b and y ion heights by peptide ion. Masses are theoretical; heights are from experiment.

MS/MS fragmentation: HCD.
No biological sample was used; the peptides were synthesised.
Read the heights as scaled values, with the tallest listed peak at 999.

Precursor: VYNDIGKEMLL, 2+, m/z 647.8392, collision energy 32
132.102 726 y1
245.186 363 y2
263.139 818 b2
377.182 136 b3
492.209 590 b4
598.305 136 y10²⁺
605.293 182 b5
690.385 999 y6
803.470 363 y7
918.496 363 y8
919.452 636 b8
1032.539 772 y9
1050.492 818 b9
1163.577 136 b10

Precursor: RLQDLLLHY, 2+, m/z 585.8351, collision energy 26
182.081 20 y1
319.140 569 y2
370.227 20 b6²⁺
426.769 20 b7²⁺
432.224 90 y3
495.298 999 b8²⁺
513.278 170 b4
545.308 20 y4
626.362 50 b5
658.392 120 y5
739.446 200 b6
852.530 979 b7
989.589 10 b8

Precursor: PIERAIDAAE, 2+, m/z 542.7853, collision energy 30
148.060 969 y1
211.144 110 b2
219.098 549 y2
284.166 40 b5²⁺
290.135 40 y3
340.187 20 b3
340.708 100 b6²⁺
398.222 679 b7²⁺
405.162 40 y4
433.740 949 b8²⁺
469.259 260 b9²⁺
496.288 40 b4
567.325 50 b5
680.409 250 b6
745.384 40 y7
795.436 569 b7
866.473 999 b8
874.427 330 y8
937.510 799 b9
987.511 180 y9

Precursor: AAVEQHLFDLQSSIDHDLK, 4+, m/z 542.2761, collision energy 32
143.081 609 b2
147.113 230 y1
242.150 120 b3
256.645 30 y4²⁺
260.197 569 y2
314.158 40 y5²⁺
370.701 40 y6²⁺
371.193 20 b4
375.224 90 y3
414.217 70 y7²⁺
457.733 180 y8²⁺
506.248 70 b9²⁺
512.283 270 y4
521.762 40 y9²⁺
556.618 40 y14³⁺
578.304 80 y10²⁺
599.304 40 y15³⁺
627.310 440 y5
635.817 60 y11²⁺
636.310 260 b6
642.318 90 y16³⁺
670.336 60 b12²⁺
675.341 170 y17³⁺
699.020 80 y18³⁺
709.352 90 y12²⁺
740.394 270 y6
749.394 30 b7
765.894 110 y13²⁺
827.426 350 y7
834.423 140 y14²⁺
896.437 140 b16²⁺
898.452 50 y15²⁺
914.458 999 y8
962.974 40 y16²⁺
1011.489 140 b9
1012.508 90 y17²⁺
1042.516 90 y9
1124.573 20 b10
1155.600 40 y10
1270.627 30 y11
1417.696 20 y12

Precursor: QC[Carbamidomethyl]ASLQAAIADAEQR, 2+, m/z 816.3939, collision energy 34
175.119 210 y1
289.096 270 b2
303.178 410 y2
360.134 180 b3
432.220 70 y3
447.166 80 b4
503.257 889 y4
560.250 60 b5
618.284 240 y5
688.308 10 b6
689.321 589 y6
802.405 490 y7
873.442 769 y8
943.467 10 b9
944.480 999 y9
1072.538 709 y10
1185.622 290 y11
1272.654 400 y12
1343.691 380 y13
1503.722 30 y14